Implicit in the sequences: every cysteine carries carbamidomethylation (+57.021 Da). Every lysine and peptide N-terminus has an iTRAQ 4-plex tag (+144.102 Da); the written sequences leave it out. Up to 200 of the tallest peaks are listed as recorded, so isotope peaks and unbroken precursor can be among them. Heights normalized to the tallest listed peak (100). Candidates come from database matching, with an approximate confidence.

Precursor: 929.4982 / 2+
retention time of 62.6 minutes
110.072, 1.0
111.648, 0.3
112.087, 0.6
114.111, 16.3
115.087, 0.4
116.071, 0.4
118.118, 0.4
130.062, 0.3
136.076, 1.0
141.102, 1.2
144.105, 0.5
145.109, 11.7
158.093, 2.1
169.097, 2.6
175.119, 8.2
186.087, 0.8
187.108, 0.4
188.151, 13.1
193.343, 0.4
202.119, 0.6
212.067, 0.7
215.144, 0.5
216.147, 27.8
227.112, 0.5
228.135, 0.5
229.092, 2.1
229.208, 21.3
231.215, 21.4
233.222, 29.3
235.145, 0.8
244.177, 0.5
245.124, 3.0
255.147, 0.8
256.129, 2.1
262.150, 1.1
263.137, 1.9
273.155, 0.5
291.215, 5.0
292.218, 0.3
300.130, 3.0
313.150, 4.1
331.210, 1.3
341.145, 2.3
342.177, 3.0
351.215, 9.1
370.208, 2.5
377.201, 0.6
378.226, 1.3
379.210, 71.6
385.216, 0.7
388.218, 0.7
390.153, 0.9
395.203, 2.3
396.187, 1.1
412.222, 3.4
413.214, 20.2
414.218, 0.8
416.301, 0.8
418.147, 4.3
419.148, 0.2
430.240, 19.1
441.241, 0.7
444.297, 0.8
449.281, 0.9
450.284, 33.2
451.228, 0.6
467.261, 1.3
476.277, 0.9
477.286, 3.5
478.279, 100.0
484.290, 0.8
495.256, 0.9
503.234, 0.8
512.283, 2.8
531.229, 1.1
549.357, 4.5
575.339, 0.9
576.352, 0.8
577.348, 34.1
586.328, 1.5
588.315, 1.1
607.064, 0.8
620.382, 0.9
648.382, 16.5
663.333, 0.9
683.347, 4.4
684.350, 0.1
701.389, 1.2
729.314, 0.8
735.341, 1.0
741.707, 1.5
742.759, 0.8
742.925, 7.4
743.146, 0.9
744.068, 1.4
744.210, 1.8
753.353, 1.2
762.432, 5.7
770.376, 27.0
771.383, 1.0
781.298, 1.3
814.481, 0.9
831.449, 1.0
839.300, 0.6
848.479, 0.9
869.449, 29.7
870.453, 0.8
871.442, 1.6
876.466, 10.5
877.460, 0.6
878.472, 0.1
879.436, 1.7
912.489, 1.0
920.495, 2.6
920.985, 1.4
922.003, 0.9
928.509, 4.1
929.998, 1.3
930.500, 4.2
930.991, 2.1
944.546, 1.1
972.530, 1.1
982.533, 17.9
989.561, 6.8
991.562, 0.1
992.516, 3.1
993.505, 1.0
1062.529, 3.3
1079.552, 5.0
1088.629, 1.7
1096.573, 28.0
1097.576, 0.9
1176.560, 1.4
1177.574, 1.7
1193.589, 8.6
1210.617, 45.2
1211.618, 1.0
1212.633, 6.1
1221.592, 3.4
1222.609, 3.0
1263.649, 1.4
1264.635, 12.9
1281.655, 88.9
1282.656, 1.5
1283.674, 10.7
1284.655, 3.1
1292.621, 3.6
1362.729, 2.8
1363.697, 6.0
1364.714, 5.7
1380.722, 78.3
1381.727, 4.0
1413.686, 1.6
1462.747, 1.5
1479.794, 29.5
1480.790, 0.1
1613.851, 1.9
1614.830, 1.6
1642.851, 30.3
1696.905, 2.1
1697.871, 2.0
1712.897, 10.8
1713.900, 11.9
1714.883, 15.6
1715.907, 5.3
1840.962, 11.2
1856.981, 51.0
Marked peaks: y1 +R = 175.119, y2 +S = 262.150, y4 +PA = 430.240, y6 +GV = 586.328, y7 +N(-17.03) = 683.347, y8 +S = 770.376, y9 +V = 869.449, y10 +L = 982.533, y11 +N = 1096.573, y12 +N = 1210.617, y13 +A = 1281.655, y14 +V = 1380.722, y15 +V = 1479.794, y16 +Y = 1642.851, b1 +A = 216.147, b2 +Y = 379.210, b3 +V = 478.279, b4 +V = 577.348, b5 +A = 648.382, b6 +N = 762.432, b7 +N = 876.466, b8 +L = 989.561, b9 +V = 1088.629, y1-NH3 = 158.093, y2-NH3 = 245.124, y4-NH3 = 413.214, y5-NH3 = 512.283, y8-NH3 = 753.353, y11-NH3 = 1079.552, y12-NH3 = 1193.589, y13-H2O = 1263.649, y13-NH3 = 1264.635, y14-NH3 = 1363.697, b8-NH3 = 972.530, a1 = 188.151, a2 = 351.215, a3 = 450.284, a7 = 848.479, precursor-H2O^2 = 920.495, precursor-NH3^2 = 920.985, internal PA-CO = 141.102, internal PA = 169.097, internal AN = 186.087, internal VS = 187.108, internal NL = 228.135, internal NN = 229.092, internal YV-CO = 235.145, internal PAS = 256.129, internal YV = 263.137, internal ANN = 300.130, internal VSN(-17.03)G = 341.145, internal NNL = 342.177, Imm-R-NH3 = 112.087, Imm-Y = 136.076, intact tag = 145.109, reporter ion = 114.111, y4-NH3 iso1 = 414.218, y7 iso1 = 684.350, y8 iso1 = 771.383, y9 iso1 = 870.453, y11 iso1 = 1097.576, y12 iso1 = 1211.618, y13 iso1 = 1282.656, y14 iso1 = 1381.727, y15 iso1 = 1480.790
ID: AYVVANNLVSN(-17.03)GVPASR (70%) / other (30%)
Neutral mass: 1856.982 Da

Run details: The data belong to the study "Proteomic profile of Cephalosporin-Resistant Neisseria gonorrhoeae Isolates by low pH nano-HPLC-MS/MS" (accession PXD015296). The sample was obtained from Neisseria gonorrhoeae. Sample conditions: material: cells; medium: GC agar; time: 20 h growth; extract: whole-cell lysate, tryptic peptides; itraq channels: reference strain ATCC 49226 (114) and three cephalosporin-resistant clinical isolates (115, 116, 117). The proteins underwent trypsin digestion. The data come from Q Exactive.